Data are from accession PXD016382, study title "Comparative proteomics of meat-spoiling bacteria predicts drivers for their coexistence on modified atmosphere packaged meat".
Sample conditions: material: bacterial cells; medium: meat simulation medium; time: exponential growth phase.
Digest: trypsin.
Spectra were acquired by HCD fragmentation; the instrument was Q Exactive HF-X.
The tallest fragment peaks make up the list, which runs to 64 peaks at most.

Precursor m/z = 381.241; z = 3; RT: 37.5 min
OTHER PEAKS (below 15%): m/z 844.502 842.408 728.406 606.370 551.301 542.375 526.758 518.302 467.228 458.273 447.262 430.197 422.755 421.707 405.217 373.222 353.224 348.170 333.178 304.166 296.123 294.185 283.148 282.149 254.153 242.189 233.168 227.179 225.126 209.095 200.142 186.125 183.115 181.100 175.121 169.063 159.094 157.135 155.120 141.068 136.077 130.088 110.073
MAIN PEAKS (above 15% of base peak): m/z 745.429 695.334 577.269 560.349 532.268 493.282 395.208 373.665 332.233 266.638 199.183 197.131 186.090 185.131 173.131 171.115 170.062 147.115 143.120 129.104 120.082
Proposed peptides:
1. LLGVAQVVGSAK 80%
Measured neutral mass: 1140.701 Da
What each peak is: 129.104 y_1-H2O, 130.088 y_1-NH3, 147.115 y_1, 199.183 a_2, 227.179 b_2, 458.273 y_10++, 560.349 y_6